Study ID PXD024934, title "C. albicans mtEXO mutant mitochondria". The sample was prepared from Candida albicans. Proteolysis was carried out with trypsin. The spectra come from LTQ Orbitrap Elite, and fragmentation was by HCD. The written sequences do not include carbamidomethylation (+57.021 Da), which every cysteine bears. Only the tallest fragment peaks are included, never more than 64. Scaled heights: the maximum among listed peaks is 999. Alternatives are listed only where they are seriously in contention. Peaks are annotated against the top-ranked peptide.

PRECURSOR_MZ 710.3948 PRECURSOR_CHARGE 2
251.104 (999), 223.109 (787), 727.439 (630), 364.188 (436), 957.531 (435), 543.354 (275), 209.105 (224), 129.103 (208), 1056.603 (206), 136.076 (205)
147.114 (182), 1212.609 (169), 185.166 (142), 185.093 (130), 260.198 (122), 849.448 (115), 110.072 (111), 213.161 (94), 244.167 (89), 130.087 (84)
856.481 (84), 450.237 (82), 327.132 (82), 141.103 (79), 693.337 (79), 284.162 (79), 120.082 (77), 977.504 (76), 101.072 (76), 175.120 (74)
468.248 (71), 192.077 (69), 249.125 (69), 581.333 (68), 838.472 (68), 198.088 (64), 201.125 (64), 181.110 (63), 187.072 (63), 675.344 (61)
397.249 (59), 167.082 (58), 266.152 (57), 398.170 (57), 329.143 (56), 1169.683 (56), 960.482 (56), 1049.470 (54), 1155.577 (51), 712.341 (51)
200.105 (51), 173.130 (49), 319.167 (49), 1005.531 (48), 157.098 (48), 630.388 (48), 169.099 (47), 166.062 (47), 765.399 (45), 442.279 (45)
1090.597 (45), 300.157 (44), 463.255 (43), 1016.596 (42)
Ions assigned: y1+ +K at 147.114, y2+ +L at 260.198, y5+ +PSV at 543.354, y6+ +S at 630.388, y7+ +P at 727.439, y8+ +E at 856.481, y9+ +T at 957.531, y10+ +V at 1056.603, y11+ +L at 1169.683, b2+ +SY at 251.104, b3+ +L at 364.188, b4+ +V at 463.255, y1-H2O+ at 129.103, y1-NH3+ at 130.087, y8-H2O+ at 838.472, b6-H2O+ at 675.344, a2+ at 223.109, int. PS-CO at 157.098, int. PS-H2O at 167.082, int. VT-CO at 173.130, int. PS at 185.093, int. LV-CO at 185.166, int. VT at 201.125, int. LV at 213.161, int. PSV-H2O at 266.152, int. PSV at 284.162, int. PSVL at 397.249, int. PSPSV at 468.248, int. PSPSVL at 581.333, Y immonium at 136.076
Shortlist:
1) SYLVTEPSPSVLK: confident
Chemical formula: C65H106N14O21; Theoretical neutral mass: 1418.7657 Da; Matched intensity: 70%; Cleavages seen: 9 of 12; Measured neutral mass: 1418.775 Da; Stretches of unproven order: S1-Y2, P9-V11
Probably mixed in: AGAELQSATSAAVSR (2+), giving y1+ at 175.120, b3+ at 200.105, y9+ at 849.448, y10+ at 977.504, y11+ at 1090.597